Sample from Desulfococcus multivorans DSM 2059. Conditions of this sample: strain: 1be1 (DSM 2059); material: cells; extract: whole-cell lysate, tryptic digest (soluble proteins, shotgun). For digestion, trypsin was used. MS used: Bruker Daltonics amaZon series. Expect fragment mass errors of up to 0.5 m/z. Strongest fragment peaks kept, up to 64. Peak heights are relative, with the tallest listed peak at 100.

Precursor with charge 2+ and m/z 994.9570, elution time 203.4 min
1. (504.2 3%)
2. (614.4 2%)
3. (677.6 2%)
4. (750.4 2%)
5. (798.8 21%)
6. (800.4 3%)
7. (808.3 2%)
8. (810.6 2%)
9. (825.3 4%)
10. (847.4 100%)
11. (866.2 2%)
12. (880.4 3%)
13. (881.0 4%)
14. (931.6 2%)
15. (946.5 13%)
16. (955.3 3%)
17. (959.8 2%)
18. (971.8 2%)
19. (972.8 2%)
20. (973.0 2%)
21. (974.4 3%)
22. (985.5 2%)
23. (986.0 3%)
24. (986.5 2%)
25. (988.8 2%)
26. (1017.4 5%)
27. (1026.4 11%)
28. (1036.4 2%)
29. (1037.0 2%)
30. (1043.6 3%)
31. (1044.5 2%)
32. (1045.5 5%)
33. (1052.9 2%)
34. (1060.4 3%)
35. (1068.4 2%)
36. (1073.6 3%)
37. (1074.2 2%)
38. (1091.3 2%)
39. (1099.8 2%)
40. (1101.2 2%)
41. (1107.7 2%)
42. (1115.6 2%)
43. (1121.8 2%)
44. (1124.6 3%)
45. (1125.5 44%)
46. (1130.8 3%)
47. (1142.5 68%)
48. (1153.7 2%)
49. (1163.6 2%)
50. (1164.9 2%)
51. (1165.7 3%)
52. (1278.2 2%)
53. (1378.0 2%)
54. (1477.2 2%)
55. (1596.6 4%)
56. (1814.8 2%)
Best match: DNYPFGMFAVPMDMVVR - high, 99%
Theoretical neutral mass: 1987.8994 Da
Mass error: -0.0 ppm
Explained intensity: 77%
Bond coverage: 9 of 16
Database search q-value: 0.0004
From protein: Phenylacetate-coenzyme A ligase (dsmv_0919, S7VJZ9)
Protein positions: 70-86
Taxon: Desulfococcus multivorans
Precursor neutral mass: 1987.899 Da
Ions assigned:
- y4, 504.2
- y6, 750.4
- y14++, 798.8
- b7-NH3, 808.3
- b7, 825.3
- y7, 847.4
- y15++, 880.4
- y8, 946.5
- b8-NH3, 955.3
- parent-H2O++, 986.0
- y9, 1017.4
- b9-NH3, 1026.4
- b9, 1043.6
- b9 iso1, 1044.5
- b10-H2O, 1124.6
- b10-NH3, 1125.5
- b10, 1142.5
- b16, 1814.8